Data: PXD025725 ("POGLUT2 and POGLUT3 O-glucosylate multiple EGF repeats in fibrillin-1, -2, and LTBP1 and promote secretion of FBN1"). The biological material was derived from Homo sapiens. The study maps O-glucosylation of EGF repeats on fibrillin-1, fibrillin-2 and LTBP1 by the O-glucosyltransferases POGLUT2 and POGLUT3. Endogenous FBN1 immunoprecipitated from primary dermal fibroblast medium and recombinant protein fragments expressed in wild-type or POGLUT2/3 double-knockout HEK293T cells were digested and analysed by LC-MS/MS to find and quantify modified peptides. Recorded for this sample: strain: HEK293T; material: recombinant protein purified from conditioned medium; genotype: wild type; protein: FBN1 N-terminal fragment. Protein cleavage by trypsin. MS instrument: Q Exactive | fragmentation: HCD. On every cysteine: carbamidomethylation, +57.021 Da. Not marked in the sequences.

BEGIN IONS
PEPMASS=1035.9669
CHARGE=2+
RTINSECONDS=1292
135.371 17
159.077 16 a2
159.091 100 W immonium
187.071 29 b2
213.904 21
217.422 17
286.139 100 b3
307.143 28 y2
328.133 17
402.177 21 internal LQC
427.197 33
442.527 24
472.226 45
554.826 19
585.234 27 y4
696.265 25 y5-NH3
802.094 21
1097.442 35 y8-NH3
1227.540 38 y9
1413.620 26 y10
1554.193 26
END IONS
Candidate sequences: {"DAVWWWLQCIQDYCK": "99%"}
Modifications: only the fixed ones | Chemical formula: C96H131N23O25S2 | Precursor mass error: +3.1 ppm | Explained intensity: 65% | Cleavages seen: 6 of 14 | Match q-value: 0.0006 | Protein match: Glycogen debranching enzyme (AGL, P35573) | Residues: 1152-1166 | Organism: Homo sapiens | Measured neutral mass: 2069.919 Da